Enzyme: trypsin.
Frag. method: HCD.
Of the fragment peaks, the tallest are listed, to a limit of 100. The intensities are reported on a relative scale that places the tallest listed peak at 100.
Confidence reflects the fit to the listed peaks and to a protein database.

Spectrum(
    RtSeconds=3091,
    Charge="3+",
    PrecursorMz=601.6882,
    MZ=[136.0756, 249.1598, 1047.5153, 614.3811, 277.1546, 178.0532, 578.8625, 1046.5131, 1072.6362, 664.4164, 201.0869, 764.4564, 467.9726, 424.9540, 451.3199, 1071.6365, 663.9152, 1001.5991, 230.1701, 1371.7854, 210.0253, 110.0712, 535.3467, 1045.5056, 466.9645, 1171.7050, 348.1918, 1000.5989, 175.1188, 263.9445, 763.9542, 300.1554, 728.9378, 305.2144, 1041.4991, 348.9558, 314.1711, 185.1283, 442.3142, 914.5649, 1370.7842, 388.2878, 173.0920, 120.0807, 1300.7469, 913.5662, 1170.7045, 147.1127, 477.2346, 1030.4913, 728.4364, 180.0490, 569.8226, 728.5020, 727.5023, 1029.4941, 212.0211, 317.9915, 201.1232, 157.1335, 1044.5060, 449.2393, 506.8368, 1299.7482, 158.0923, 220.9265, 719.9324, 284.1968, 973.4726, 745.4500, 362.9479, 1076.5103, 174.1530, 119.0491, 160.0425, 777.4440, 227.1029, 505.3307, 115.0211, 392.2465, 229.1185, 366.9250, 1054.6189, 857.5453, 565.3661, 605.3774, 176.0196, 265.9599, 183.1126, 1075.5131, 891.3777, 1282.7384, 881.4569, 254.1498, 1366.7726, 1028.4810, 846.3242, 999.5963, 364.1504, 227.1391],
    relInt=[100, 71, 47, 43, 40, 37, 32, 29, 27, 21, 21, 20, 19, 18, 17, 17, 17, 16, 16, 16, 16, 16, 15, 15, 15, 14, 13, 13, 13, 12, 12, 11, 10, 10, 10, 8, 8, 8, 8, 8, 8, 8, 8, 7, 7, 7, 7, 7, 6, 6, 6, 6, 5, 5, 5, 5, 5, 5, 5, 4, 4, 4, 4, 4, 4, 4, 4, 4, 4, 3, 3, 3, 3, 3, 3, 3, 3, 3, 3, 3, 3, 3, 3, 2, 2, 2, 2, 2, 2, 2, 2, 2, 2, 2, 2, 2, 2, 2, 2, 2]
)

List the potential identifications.
YLAEVASGEK[TMTpro]K[TMTpro] (confident, 99%)

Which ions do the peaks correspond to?
136.0756 is imm. Y, 249.1598 is a2, 614.3811 is y6^2, 277.1546 is b2, 578.8625 is y5^2, 664.4164 is y7^2 isotope, 764.4564 is y9^2 isotope, 451.3199 is y1, 663.9152 is y7^2, 535.3467 is y4^2, 348.1918 is b3, 763.9542 is y9^2, 300.1554 is internal AEV, 728.9378 is y8^2 isotope, 305.2144 is intact tag, 314.1711 is internal LAE, 442.3142 is y2^2, 477.2346 is b4, 728.4364 is y8^2, 449.2393 is a4, 506.8368 is y3^2, 605.3774 is y6-H2O^2

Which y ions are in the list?
y1, y2, y3, y4, y5, y6, y7, y8 and y9.

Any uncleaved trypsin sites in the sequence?
1, on the C-terminal side of K10.